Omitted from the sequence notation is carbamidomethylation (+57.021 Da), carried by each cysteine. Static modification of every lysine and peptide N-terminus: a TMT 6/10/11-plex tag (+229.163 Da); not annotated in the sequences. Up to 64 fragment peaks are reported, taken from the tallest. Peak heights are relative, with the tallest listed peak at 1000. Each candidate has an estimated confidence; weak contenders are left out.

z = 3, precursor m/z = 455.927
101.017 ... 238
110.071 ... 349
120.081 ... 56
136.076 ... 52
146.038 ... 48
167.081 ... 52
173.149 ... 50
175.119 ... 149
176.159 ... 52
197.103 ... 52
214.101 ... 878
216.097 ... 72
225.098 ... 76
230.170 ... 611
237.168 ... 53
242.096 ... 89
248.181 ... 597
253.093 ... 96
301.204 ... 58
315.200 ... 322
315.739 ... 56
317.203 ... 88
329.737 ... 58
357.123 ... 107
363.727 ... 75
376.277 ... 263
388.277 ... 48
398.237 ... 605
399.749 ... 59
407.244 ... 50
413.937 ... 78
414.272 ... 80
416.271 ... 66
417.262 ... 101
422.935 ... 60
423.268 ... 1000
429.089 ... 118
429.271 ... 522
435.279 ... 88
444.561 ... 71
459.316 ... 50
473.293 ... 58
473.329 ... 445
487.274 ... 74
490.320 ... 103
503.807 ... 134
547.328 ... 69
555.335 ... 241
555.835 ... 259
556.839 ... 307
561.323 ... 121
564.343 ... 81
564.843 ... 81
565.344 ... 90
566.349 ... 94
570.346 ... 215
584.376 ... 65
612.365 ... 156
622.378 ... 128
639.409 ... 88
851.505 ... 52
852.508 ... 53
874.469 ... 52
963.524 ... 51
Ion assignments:
  376.277 y(1)+
  473.329 y(2)+
  237.168 y(2)++
  317.203 b(1)+
  416.271 b(2)+
  473.293 b(3)+
  315.200 b(4)++
  363.727 b(5)++
  639.409 y(4)-H3PO4+
  612.365 b(4)-NH3+
  398.237 b(6)-H3PO4++
  388.277 a(2)+
  423.268 precursor-H3PO4+++
  230.170 whole tag
Sequence: SVGRPS(ph)PK (0.99)
Mods: phosphorylation on S6 | Formula: C51[13C]8H103N14[15N]2O18P | Calculated mass: 1364.7583 Da | Cleavages seen: 7 of 7 | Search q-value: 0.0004 | Observed mass: 1364.759 Da

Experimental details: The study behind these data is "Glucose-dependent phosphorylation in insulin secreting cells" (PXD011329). The sample originates from Rattus norvegicus. Sample details: strain: INS-1E; material: cell lysate; medium: Krebs-Ringer bicarbonate HEPES buffer; extract: TiO2 phosphopeptide-enriched; multiplexed conditions: high glucose 16.7 mM and low glucose 2.5 mM at 5, 30 and 60 min. Proteolytic enzyme: trypsin. The instrument was LTQ Orbitrap Elite.